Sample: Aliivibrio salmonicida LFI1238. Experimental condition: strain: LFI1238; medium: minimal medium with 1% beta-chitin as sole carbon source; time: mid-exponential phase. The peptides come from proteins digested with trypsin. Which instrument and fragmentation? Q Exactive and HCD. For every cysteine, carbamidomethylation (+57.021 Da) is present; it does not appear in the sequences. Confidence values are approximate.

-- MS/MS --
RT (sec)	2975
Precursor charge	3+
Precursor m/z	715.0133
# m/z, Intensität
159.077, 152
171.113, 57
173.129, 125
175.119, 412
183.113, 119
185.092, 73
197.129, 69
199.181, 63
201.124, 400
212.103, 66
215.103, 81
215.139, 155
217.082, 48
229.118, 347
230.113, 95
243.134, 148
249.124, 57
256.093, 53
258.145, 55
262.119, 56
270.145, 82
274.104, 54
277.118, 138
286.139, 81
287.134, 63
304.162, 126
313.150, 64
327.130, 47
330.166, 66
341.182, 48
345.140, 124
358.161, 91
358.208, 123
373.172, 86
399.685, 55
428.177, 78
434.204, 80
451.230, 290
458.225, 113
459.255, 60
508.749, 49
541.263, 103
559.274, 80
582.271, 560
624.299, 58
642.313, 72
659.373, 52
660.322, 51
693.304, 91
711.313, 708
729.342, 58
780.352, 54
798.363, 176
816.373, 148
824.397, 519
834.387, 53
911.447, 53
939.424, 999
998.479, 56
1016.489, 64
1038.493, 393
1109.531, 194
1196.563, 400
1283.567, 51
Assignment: IDTGATTSSISAVDIEMFER
Confidence: very strong, 99%
Elemental formula: C90H147N23O35S
Calculated monoisotopic mass: 2142.0151 Da
Error: +1.4 ppm
Matched intensity: 83%
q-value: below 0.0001
Protein's organism: Aliivibrio salmonicida
Fragment annotation: 175.119: y1; 304.162: y2; 451.230: y3; 582.271: y4; 711.313: y5; 824.397: y6; 939.424: y7; 1038.493: y8; 1109.531: y9; 1196.563: y10; 229.118: b2; 330.166: b3; 458.225: b5; 559.274: b6; 660.322: b7; 834.387: b9; 287.134: y2-NH3; 434.204: y3-NH3; 693.304: y5-H2O; 541.263: b6-H2O; 642.313: b7-H2O; 729.342: b8-H2O; 816.373: b9-H2O; 1016.489: b11-H2O; 201.124: a2; 159.077: internal TG; 171.113: internal AV; 212.103: internal TGA-H2O; 215.103: internal VD; 215.139: internal IE-CO; 217.082: internal DT; 230.113: internal TGA; 243.134: internal IE; 249.124: internal FE-CO; 256.093: internal DTG-H2O; 258.145: internal SAV; 274.104: internal DTG; 277.118: internal FE; 286.139: internal AVD; 345.140: internal DTGA; 358.161: internal DIE; 373.172: internal SAVD